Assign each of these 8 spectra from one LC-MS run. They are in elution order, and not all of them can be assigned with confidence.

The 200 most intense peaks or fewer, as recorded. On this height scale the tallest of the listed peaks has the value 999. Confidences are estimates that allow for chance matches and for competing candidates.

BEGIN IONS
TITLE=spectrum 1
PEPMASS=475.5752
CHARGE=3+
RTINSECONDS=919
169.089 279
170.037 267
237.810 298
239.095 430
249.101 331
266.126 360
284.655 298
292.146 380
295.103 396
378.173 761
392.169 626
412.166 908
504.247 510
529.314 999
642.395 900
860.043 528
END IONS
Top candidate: HQHDQHISGPLR [fairly confident, 90%]
Formula: C60H93N23O18; Matched intensity: 39%; Cleavages seen: 3 of 11
Annotation:
y5 529.314
y6 642.395
b6++ 392.169
b2 266.126
b2-NH3 249.101

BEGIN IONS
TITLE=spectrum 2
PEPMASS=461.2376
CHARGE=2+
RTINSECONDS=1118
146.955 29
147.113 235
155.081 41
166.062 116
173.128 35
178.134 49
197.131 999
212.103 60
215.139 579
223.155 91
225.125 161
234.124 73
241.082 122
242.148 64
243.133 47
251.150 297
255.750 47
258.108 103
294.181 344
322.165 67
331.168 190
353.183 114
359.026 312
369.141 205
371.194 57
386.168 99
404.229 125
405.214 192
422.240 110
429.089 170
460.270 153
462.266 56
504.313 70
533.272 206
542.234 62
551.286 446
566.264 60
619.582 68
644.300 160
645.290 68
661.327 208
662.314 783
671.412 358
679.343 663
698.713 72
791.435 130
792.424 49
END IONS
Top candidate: EIQEQFK [confident, 99%]
Formula: C41H64N10O14; Matched intensity: 54%; Cleavages seen: 6 of 6
Annotation:
y5-NH3 662.314
y5 679.343
a2 215.139
y4 551.286
y2 294.181
y1 147.113
y5-H2O 661.327
y4-H2O 533.272
y3-NH3 405.214
y5-H2O++ 331.168
b2-H2O 225.125
y3-H2O 404.229
b3-H2O 353.183
y3 422.240
internal-QE 258.108
internal-QEQ 386.168
b3 371.194
y6 792.424
b2 243.133

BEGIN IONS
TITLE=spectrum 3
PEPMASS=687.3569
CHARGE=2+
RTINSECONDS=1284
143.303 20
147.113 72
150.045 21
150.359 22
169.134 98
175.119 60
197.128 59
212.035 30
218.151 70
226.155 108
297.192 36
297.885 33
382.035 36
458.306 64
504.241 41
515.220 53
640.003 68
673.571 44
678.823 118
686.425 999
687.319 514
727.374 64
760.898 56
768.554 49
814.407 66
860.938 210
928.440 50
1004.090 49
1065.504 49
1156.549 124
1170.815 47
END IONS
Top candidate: RQDDIVSNVEAK [confident, 99%]
Formula: C56H96N18O22; Matched intensity: 15%; Cleavages seen: 6 of 11
Annotation:
b10 1156.549
y1 147.113
y2 218.151
b7 814.407
b6 727.374
b4 515.220
b8 928.440

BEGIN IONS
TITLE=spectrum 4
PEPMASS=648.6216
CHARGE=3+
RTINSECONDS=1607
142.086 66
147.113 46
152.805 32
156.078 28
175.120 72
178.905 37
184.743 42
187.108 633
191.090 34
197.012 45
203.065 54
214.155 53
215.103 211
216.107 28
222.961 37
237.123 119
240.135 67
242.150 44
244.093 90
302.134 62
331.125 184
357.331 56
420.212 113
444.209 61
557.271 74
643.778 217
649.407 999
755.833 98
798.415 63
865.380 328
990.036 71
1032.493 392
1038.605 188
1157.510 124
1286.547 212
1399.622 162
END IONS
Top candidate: DVSDQIEDEDQLHGTDK [confident, 99%]
Formula: C78H122N22O36; Matched intensity: 56%; Cleavages seen: 9 of 16
Annotation:
a2 187.108
y15++ 865.380
y11++ 643.778
y11 1286.547
b2 215.103
internal-SDQ 331.125
y12 1399.622
y10 1157.510
y4 420.212
y13-NH3++ 755.833
internal-DQ 244.093
y5 557.271
y7 798.415
b3 302.134
internal-SDQI 444.209
internal-SD 203.065
internal-QI-CO 214.155
y1 147.113
internal-QI 242.150
b2 iso1 216.107

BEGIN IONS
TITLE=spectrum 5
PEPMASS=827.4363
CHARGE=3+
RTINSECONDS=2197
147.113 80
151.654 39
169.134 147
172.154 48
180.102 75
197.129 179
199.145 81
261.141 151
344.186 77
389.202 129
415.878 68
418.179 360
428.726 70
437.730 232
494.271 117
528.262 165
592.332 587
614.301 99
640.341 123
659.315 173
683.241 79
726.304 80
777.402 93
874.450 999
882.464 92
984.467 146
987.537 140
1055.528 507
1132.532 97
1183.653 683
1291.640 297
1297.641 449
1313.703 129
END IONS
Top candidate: LSGYHTPVEAIEPVIPHHELGGK [fairly confident, 90%]
Formula: C113H174N30O33; Matched intensity: 68%; Cleavages seen: 9 of 22
Annotation:
y8 874.450
y11 1183.653
y11++ 592.332
b12 1297.641
y8++ 437.730
internal-PV 197.129
b6 659.315
b10++ 528.262
internal-PV-CO 169.134
b9 984.467
y9 987.537
y7++ 389.202
y6 640.341
y9++ 494.271
internal-PHHEL 614.301
y7 777.402
y1 147.113
y8-H2O++ 428.726

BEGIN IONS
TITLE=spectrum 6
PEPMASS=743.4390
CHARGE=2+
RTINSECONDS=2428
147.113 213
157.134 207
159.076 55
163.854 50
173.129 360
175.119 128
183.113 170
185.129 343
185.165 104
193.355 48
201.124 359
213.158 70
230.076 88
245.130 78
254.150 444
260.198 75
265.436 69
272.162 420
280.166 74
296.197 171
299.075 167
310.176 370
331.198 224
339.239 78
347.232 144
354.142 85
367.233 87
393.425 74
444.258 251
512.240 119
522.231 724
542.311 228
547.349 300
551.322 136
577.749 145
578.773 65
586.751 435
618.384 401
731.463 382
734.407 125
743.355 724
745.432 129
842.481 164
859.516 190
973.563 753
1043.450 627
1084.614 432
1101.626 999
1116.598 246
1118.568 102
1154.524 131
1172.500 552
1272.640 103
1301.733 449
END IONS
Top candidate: IASIQNQLASLSIK [confident, 99%]
Formula: C65H116N18O21; Matched intensity: 52%; Cleavages seen: 11 of 13
Annotation:
y10 1101.626
y9 973.563
y12 1301.733
b3-H2O 254.150
y10-NH3 1084.614
b3 272.162
y6 618.384
y7 731.463
internal-SI-CO 173.129
internal-SI 201.124
b2 185.129
y5 547.349
y10-H2O++ 542.311
y1 147.113
a2 157.134
y8 859.516
internal-SI-H2O 183.113
y3 347.232
y10++ 551.322
b4-H2O 367.233
y2 260.198
internal-AS 159.076

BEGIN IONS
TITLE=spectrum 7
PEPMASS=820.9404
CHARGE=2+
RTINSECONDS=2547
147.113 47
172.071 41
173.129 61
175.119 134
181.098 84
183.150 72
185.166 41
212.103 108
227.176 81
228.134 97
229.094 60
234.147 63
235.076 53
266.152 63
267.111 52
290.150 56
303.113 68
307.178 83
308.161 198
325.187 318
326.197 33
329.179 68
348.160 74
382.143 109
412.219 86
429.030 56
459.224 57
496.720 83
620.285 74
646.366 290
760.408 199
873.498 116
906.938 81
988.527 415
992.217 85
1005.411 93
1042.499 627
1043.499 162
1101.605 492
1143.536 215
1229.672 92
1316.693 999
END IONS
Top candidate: NPISQLDLNPNFIR [confident, 99%]
Formula: C73H117N21O22; Matched intensity: 59%; Cleavages seen: 9 of 13
Annotation:
y11 1316.693
y9 1101.605
y8 988.527
b3 325.187
y5 646.366
y6 760.408
b3-NH3 308.161
y1 175.119
y7 873.498
b2 212.103
internal-LN 228.134
y10 1229.672
b4 412.219
b3-H2O 307.178
internal-ISQ 329.179

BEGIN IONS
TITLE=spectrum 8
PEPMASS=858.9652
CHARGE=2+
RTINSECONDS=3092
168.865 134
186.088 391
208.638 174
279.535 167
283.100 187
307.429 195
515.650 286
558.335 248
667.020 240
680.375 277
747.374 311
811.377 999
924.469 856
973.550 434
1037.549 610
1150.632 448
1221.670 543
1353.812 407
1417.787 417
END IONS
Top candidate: NANPVALLLSSAMM[Oxidation]LR [tentative, 50%] / NANPVALLLSSAM[Oxidation]MLR [tentative, 40%]
The fragments leave the site open.
Annotation (top candidate):
y7 811.377
y8 924.469
y9 1037.549
y11 1221.670
y10 1150.632
y9-CH4SO 973.550
y13 1417.787
b2 186.088
b7 680.375
b3-NH3 283.100

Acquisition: Taxonomy: Arabidopsis thaliana. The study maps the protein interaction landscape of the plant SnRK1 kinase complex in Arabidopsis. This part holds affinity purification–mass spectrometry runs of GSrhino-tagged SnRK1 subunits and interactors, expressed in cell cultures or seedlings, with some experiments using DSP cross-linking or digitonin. The peptides result from digestion with trypsin.